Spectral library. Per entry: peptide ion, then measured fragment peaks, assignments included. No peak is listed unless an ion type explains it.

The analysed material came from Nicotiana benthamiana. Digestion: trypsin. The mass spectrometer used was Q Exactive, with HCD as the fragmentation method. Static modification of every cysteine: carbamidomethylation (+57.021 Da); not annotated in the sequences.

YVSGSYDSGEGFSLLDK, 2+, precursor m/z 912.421
235.143: I = 100 (a2+), 1561.699: I = 61 (y15+),
1167.551: I = 45 (y11+), 1052.527: I = 40 (y10+),
263.139: I = 34 (b2+), 965.498: I = 28 (y9+),
1330.612: I = 27 (y12+), 779.431: I = 25 (y7+),
575.340: I = 20 (y5+), 1474.661: I = 19 (y14+),
262.139: I = 16 (y2+), 375.222: I = 14 (y3+),
1417.644: I = 12 (y13+), 232.093: I = 10 (int SGS),
908.477: I = 9 (y8+), 488.305: I = 8 (y4+),
350.170: I = 8 (b3+), 722.409: I = 7 (y6+),
1149.550: I = 5 (y11-H2O+), 395.157: I = 5 (int SGSY),
1543.677: I = 5 (y15-H2O+), 332.160: I = 5 (b3-H2O+),
201.123: I = 4 (int SL), 366.130: I = 4 (int SYD),
244.129: I = 4 (y2-H2O+), 187.107: I = 4 (int VS)
Reliability: 0.99

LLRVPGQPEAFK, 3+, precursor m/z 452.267
591.313: I = 100 (y5+), 636.419: I = 65 (b6+),
298.139: I = 36 (int PEA), 296.160: I = 35 (y5++),
764.479: I = 34 (b7+), 365.219: I = 33 (y3+),
199.180: I = 32 (a2+), 482.344: I = 30 (b4+),
383.277: I = 27 (b3+), 227.102: I = 26 (int PE),
233.164: I = 26 (b4-NH3++), 294.181: I = 23 (y2+),
621.352: I = 21 (y11++), 494.259: I = 19 (y4+),
612.837: I = 16 (y11-NH3++), 564.809: I = 12 (y10++),
445.207: I = 11 (int PEAF), 454.348: I = 11 (a4+),
254.148: I = 10 (int VPG), 556.303: I = 10 (y10-NH3++),
199.108: I = 10 (int PE-CO), 227.176: I = 8 (b2+),
608.424: I = 8 (a6+), 283.141: I = 7 (int PGQ),
702.350: I = 7 (y6-NH3+), 226.118: I = 7 (int QP)
Reliability: 0.99